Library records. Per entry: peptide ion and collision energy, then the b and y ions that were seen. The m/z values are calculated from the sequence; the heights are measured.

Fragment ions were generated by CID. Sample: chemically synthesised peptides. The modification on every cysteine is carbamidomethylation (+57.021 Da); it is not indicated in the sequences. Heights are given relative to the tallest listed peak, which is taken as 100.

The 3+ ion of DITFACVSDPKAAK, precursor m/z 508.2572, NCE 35
BEGIN PEAKS
(647.827; 100) [y12^2+]
(597.303; 18) [y11^2+]
(229.118; 15) [b2]
(523.769; 10) [y10^2+]
(257.671; 7) [y5^2+]
(488.250; 6) [y9^2+]
(477.234; 5) [b4]
(330.166; 5) [b3]
(315.184; 4) [y6^2+]
(688.829; 2) [b13^2+]
(514.335; 2) [y5]
(408.235; 2) [y8^2+]
(653.311; 2) [b12^2+]
(704.369; 1) [y13^2+]
(417.282; 1) [y4]
(716.394; 1) [y7]
(358.701; 1) [y7^2+]
(548.271; 1) [b5]
(629.362; 1) [y6]
(894.403; 1) [b8]
(708.302; 1) [b6]
(617.792; 1) [b11^2+]
(815.462; 1) [y8]
(289.187; 1) [y3]
(147.113; 1) [y1]
(218.150; 1) [y2]
(209.145; 1) [y4^2+]
(1009.430; 1) [b9]
(975.493; 1) [y9]
(1046.530; 1) [y10]
END PEAKS

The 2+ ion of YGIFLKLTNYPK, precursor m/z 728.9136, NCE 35
BEGIN PEAKS
(863.499; 100) [y7]
(976.583; 59) [y8]
(1213.662; 55) [b10]
(562.329; 54) [y9^2+]
(622.320; 44) [y5]
(735.404; 38) [y6]
(1123.651; 38) [y9]
(618.871; 32) [y10^2+]
(244.166; 32) [y2]
(835.508; 24) [b7]
(594.329; 23) [b5]
(481.245; 20) [b4]
(521.272; 18) [y4]
(334.176; 16) [b3]
(647.382; 16) [y11^2+]
(407.229; 15) [y3]
(1050.598; 15) [b9]
(936.555; 14) [b8]
(432.253; 9) [y7^2+]
(488.795; 6) [y8^2+]
(368.205; 5) [y6^2+]
(221.092; 4) [b2]
(722.424; 4) [b6]
(1236.735; 2) [y10]
(525.803; 1) [b9^2+]
(1293.757; 1) [y11]
(1310.714; 1) [b11]
(418.257; 1) [b7^2+]
END PEAKS

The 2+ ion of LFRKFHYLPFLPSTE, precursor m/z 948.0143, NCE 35
BEGIN PEAKS
(1105.630; 100) [b8]
(1462.836; 65) [b11]
(790.398; 44) [y7]
(731.922; 43) [b11^2+]
(433.193; 37) [y4]
(992.547; 21) [b7]
(874.488; 19) [b14^2+]
(903.482; 16) [y8]
(829.483; 11) [b6]
(1349.752; 11) [b10]
(675.380; 11) [b10^2+]
(675.840; 11) [y11^2+]
(546.277; 10) [y5]
(823.964; 9) [b13^2+]
(1203.604; 9) [y10]
(780.448; 8) [b12^2+]
(1350.673; 8) [y11]
(817.938; 5) [y13^2+]
(692.424; 5) [b5]
(545.356; 3) [b4]
(1202.683; 3) [b9]
(1066.546; 3) [y9]
(1478.768; 2) [y12]
(601.845; 2) [b9^2+]
(417.261; 2) [b3]
(553.319; 2) [b8^2+]
(693.345; 1) [y6]
(602.306; 1) [y10^2+]
(891.472; 1) [y14^2+]
(336.140; 1) [y3]
(1634.869; 1) [y13]
(1646.921; 1) [b13]
END PEAKS

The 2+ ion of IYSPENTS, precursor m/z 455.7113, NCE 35
BEGIN PEAKS
(277.155; 100) [b2]
(634.268; 58) [y6]
(364.187; 29) [b3]
(590.282; 17) [b5]
(805.373; 13) [b7]
(704.325; 11) [b6]
(547.236; 9) [y5]
(207.098; 9) [y2]
(321.140; 7) [y3]
(450.183; 6) [y4]
(461.239; 2) [b4]
(797.331; 1) [y7]
END PEAKS

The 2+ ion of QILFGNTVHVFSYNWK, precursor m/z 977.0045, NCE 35
BEGIN PEAKS
(1080.526; 100) [y8]
(856.433; 93) [y14^2+]
(844.399; 88) [y6]
(697.330; 53) [y5]
(943.467; 41) [y7]
(1451.707; 38) [y12]
(1109.610; 32) [b10]
(1179.595; 25) [y9]
(799.891; 22) [y13^2+]
(903.952; 22) [b15^2+]
(1256.679; 21) [b11]
(1598.775; 20) [y13]
(1280.642; 19) [y10]
(447.235; 17) [y3]
(726.357; 14) [y12^2+]
(912.975; 12) [y15^2+]
(610.298; 12) [y4]
(1010.542; 12) [b9]
(1394.685; 12) [y11]
(590.301; 10) [y9^2+]
(333.192; 9) [y2]
(873.483; 8) [b8]
(502.302; 7) [b4]
(1711.859; 7) [y14]
(1343.711; 6) [b12]
(1506.774; 6) [b13]
(1620.817; 6) [b14]
(774.414; 5) [b7]
(355.234; 5) [b3]
(673.367; 3) [b6]
(753.891; 3) [b13^2+]
(559.324; 3) [b5]
(555.309; 2) [b10^2+]
(672.359; 2) [b12^2+]
(1806.896; 1) [b15]
(1824.943; 1) [y15]
(505.775; 1) [b9^2+]
END PEAKS

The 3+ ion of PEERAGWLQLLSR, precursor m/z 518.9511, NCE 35
BEGIN PEAKS
(488.319; 100) [y4]
(729.397; 86) [y12^2+]
(729.462; 86) [y6]
(616.378; 85) [y5]
(664.875; 82) [y11^2+]
(470.238; 58) [b8^2+]
(375.235; 54) [y3]
(826.384; 34) [b7]
(534.267; 31) [b9^2+]
(413.696; 28) [b7^2+]
(590.809; 27) [b10^2+]
(939.468; 20) [b8]
(262.151; 17) [y2]
(600.354; 14) [y10^2+]
(227.103; 11) [b2]
(512.246; 9) [b4]
(640.305; 9) [b6]
(356.145; 7) [b3]
(365.235; 7) [y6^2+]
(647.351; 5) [b11^2+]
(175.119; 5) [y1]
(486.785; 5) [y8^2+]
(583.283; 5) [b5]
(244.663; 5) [y4^2+]
(1067.527; 4) [b9]
(308.692; 3) [y5^2+]
(458.274; 3) [y7^2+]
(690.867; 2) [b12^2+]
(292.145; 2) [b5^2+]
(256.627; 2) [b4^2+]
(320.656; 1) [b6^2+]
(1043.600; 1) [y9]
(915.541; 1) [y7]
(972.562; 1) [y8]
(188.121; 1) [y3^2+]
(1180.611; 1) [b10]
(522.303; 1) [y9^2+]
(1293.695; 1) [b11]
END PEAKS

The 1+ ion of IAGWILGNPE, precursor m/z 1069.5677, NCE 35
BEGIN PEAKS
(825.462; 100) [b8]
(541.313; 22) [b5]
(654.397; 19) [b6]
(711.419; 13) [b7]
(529.262; 10) [y5]
(642.346; 9) [y6]
(428.229; 9) [b4]
(922.515; 6) [b9]
(885.446; 4) [y8]
(828.425; 2) [y7]
(359.156; 1) [y3]
(956.484; 1) [y9]
(416.178; 1) [y4]
END PEAKS